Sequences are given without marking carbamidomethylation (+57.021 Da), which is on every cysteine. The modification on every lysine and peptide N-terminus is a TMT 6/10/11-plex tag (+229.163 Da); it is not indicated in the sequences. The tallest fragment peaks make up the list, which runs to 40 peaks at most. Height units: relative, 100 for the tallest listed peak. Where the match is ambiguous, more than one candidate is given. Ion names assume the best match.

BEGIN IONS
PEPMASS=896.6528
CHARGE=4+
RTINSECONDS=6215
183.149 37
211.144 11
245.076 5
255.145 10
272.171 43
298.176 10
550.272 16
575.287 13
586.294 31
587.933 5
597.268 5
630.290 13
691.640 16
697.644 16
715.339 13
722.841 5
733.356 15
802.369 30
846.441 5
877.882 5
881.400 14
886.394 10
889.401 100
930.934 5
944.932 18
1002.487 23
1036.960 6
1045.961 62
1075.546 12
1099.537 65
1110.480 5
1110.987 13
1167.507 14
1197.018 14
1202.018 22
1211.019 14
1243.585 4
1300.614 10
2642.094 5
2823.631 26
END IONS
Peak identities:
272.17,y2+ +PR
586.29,y5+ +GQE
715.34,y6+ +E
802.37,y7+ +S
889.40,y8+ +S
1002.49,y9+ +I
1099.54,y10+ +P
550.27,y10++
1243.59,y12+ +GS
1300.61,y13+ +G
575.29,b3+ +ESE
733.36,b5+ +SA
846.44,b6+ +L
255.15,y2-NH3+
183.15,internal PI-CO
211.14,internal PI
245.08,internal ED
298.18,internal SPI
Peptide: ESESALM(+15.99)EDRDESEVSDEGGSPISSEGQEPR (confidence 90%)
Modified residues: oxidation on M7 | Share of listed intensity explained: 59% | Taxon: Homo sapiens | Neutral mass: 3582.582 Da | Stretches of unproven order: E1-E3, S4-A5, M7-E18, G20-S21, G27-E29, P30-R31

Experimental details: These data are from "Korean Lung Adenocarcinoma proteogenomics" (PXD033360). Sample source (organism): Homo sapiens. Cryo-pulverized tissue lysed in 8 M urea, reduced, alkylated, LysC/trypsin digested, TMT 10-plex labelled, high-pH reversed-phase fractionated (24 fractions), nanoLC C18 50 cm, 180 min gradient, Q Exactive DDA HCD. Sample conditions: material: lung tissue; clinical group: never-smoker lung adenocarcinoma without EGFR or ALK alteration; extract: tryptic peptides, high-pH reversed-phase fraction, global proteome; fraction: 7. The peptides come from proteins digested with trypsin. Recorded with HCD fragmentation (instrument: Q Exactive).